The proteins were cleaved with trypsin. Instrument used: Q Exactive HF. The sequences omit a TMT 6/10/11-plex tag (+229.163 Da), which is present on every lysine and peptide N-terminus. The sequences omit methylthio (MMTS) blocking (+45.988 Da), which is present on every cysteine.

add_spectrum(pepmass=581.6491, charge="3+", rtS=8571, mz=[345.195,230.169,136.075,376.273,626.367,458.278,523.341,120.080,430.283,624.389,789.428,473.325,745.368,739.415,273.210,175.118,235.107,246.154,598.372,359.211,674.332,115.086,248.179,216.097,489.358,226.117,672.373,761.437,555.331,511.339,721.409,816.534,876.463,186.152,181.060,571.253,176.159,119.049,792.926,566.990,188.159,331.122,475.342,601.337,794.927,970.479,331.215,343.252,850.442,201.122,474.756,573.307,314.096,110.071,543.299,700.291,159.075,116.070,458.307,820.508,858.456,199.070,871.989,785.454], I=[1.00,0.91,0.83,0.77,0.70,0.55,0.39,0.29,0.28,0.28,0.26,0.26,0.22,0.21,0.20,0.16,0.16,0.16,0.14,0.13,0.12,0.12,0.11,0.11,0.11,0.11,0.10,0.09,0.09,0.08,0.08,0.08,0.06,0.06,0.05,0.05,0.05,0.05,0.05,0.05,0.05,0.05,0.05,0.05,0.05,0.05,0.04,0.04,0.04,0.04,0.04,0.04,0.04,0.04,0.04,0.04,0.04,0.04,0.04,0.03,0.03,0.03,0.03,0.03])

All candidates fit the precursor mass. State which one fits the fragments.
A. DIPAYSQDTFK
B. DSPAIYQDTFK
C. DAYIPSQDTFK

Choice A, DIPAYSQDTFK. Count of matched b and y ions: 10 for A, 6 for B and 7 for C.

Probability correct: 99%
Peak identities: 345.195 b1; 230.169 whole tag; 136.075 Y immonium; 376.273 y1; 626.367 b4; 458.278 b2; 523.341 y2; 120.080 F immonium; 430.283 a2; 624.389 y3; 789.428 b5; 739.415 y4; 235.107 int AY; 598.372 a4; 216.097 int SQ; 761.437 a5; 555.331 b3; 721.409 y4-18; 876.463 b6; 331.122 int SQD; 850.442 y5-17; 858.456 b6-18